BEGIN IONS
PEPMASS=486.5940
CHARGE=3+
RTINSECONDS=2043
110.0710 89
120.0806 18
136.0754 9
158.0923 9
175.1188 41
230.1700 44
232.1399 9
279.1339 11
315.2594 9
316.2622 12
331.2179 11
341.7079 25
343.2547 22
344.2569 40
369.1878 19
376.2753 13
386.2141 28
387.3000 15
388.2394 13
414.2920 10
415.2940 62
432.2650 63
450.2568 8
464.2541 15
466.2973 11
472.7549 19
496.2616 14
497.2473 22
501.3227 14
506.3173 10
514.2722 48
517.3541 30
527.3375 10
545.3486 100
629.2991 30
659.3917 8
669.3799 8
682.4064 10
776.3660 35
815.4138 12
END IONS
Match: (+229.16)-TTLHFDQPNR
ID confidence: high, 99%
Modified residues: a TMT 6/10/11-plex tag on the N-terminus
Elemental formula: C61[13C]4H101N18[15N]O19
Error: -1.6 ppm
Intensity explained: 68%
Backbone bonds with an ion: 8 of 9
Taxon: Mus musculus
Peak identities: Imm-H at 110.07; Imm-F at 120.08; y1-NH3 at 158.09; y1 at 175.12; intact tag at 230.17; b1 at 331.22; b4²⁺ at 341.71; y3-NH3 at 369.19; y3 at 386.21; b2 at 432.27; b6²⁺ at 472.75; y4-H2O at 496.26; y4-NH3 at 497.25; y4 at 514.27; a3 at 517.35; b3-H2O at 527.34; b3 at 545.35; y5 at 629.30; b4 at 682.41; y6 at 776.37

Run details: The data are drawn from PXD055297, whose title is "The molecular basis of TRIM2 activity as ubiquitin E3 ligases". The study covers Homo sapiens and Mus musculus. The study identifies ubiquitination substrates of the E3 ligase TRIM2 with ubiquitin-specific proximity labelling and TMT proteomics in transfected HEK293-T cells, maps TMEM106B ubiquitination sites and interactors, and profiles the full proteome of wild type versus TRIM2/TRIM3 double knockout mouse stem cell-derived neurons. Protein cleavage by trypsin. Spectra were acquired by HCD fragmentation.